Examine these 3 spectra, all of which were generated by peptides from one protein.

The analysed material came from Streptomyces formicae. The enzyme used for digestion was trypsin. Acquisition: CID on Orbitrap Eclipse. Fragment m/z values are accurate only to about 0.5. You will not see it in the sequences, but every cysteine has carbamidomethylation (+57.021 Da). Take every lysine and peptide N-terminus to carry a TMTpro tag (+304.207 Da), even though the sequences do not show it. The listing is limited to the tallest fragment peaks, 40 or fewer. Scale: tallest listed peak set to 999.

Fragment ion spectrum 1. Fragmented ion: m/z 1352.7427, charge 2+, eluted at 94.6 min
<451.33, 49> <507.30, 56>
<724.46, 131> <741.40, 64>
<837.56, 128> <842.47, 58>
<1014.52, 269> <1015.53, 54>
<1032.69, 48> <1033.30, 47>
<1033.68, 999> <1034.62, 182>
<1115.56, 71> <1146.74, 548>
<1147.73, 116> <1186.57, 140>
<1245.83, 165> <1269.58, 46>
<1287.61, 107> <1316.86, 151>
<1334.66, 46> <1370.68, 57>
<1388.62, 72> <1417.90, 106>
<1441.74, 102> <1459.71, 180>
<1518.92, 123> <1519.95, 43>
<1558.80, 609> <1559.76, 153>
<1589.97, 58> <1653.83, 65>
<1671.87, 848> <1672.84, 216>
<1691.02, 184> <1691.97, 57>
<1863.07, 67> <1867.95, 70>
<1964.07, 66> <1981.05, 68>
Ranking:
1. SDAYTGDTATTAVLPVLCLK, secure, 99%
Peak identities:
y1 451.33
y3 724.46
y4 837.56
y6 1033.68
y7 1146.74
y8 1245.83
y9 1316.86
y10 1417.90
y11 1518.92
y12 1589.97
y13 1691.02
y15 1863.07
b2 507.30
b4 741.40
b5 842.47
b7 1014.52
b8 1115.56
b9 1186.57
b10 1287.61
b11 1388.62
b12 1459.71
b13 1558.80
b14 1671.87
b16 1867.95
b17 1981.05
b10-H2O 1269.58
b11-H2O 1370.68
b12-H2O 1441.74
b14-H2O 1653.83
b7 iso1 1015.53
y6 iso1 1034.62
y7 iso1 1147.73
y11 iso1 1519.95
b13 iso1 1559.76
b14 iso1 1672.84
y13 iso1 1691.97

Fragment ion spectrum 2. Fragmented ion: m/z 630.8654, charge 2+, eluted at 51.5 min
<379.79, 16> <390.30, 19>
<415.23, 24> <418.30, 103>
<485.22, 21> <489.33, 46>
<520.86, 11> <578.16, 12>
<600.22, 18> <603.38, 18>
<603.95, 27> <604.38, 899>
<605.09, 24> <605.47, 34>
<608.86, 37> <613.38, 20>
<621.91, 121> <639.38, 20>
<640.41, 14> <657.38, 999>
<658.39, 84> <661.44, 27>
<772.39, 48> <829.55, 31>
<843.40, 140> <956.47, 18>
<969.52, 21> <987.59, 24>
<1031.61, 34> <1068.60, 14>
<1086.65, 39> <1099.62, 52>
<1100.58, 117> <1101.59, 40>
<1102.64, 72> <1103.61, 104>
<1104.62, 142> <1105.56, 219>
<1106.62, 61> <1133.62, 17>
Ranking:
1. LADGPAGTVR, secure, 99%
Peak identities:
y7 657.38
y8 772.39
y9 843.40
b1 418.30
b2 489.33
b3 604.38
b4 661.44
b6 829.55
b8 987.59
b9 1086.65
y4-NH3 415.23
y5-H2O 485.22
y7-H2O 639.38
b8-H2O 969.52
b9-H2O 1068.60
a1 390.30
p-H2O++ 621.91
y7 iso1 658.39

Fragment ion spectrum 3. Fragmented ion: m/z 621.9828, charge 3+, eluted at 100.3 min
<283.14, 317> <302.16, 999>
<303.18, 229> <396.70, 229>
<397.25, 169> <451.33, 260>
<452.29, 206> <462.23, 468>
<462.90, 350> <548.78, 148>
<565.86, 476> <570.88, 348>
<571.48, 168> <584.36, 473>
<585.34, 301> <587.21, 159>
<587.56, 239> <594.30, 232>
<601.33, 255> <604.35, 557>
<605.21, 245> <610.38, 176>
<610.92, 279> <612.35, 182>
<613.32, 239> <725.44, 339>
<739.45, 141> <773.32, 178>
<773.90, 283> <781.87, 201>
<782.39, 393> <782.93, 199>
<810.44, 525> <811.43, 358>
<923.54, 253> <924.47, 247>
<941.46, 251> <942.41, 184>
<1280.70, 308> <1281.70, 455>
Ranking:
1. FWTAINDQPANPW, secure, 99%
Peak identities:
y2 302.16
y5 584.36
y8 941.46
b3 739.45
b4 810.44
b5 923.54
b8 1280.70
b11++ 782.39
a2 610.38
y8 iso1 942.41

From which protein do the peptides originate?
Flagellar hook-length control protein FliK (KY5_7610, A0A291QM47).

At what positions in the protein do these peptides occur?
LADGPAGTVR (44-53), SDAYTGDTATTAVLPVLCLK (60-79), FWTAINDQPANPW (165-177).

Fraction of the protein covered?
24% of the sequence (43 out of 178 residues).